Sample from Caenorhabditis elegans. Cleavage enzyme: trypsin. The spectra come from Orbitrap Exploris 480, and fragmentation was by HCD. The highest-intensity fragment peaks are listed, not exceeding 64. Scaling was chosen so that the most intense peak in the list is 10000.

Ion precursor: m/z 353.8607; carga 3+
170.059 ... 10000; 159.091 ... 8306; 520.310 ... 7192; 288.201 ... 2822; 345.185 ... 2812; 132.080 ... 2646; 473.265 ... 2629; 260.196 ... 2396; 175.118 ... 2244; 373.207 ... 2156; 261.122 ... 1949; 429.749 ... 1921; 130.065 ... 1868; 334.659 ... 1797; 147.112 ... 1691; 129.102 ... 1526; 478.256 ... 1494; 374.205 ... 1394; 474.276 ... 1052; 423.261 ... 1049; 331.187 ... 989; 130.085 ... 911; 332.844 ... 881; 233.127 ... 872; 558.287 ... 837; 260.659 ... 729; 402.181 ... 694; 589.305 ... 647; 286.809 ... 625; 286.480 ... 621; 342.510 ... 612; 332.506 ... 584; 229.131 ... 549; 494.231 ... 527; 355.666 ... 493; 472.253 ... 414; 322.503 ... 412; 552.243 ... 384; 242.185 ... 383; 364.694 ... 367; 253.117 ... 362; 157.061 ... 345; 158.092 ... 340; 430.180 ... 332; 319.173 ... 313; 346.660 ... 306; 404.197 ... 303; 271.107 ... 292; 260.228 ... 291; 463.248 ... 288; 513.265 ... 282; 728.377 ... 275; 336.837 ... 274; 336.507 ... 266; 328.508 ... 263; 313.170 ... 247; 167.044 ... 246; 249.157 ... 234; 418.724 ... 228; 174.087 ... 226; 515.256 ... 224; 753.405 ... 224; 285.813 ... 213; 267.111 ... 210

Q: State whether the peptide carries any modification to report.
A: None to report.

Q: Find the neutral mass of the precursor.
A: Neutral mass: 1058.560 Da; formula: (m/z − 1.00728) × 3.

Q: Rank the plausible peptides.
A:
#1 NSLRDWLR, probability 99%

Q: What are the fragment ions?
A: 175.118 [y1], 288.201 [y2], 474.276 [y3], 589.305 [y4], 373.207 [y5++], 429.749 [y6++], 473.265 [y7++], 158.092 [y1-NH3], 229.131 [y3-NH3++], 728.377 [y5-NH3], 364.694 [y5-NH3++], 174.087 [a2], 159.091 [imm W]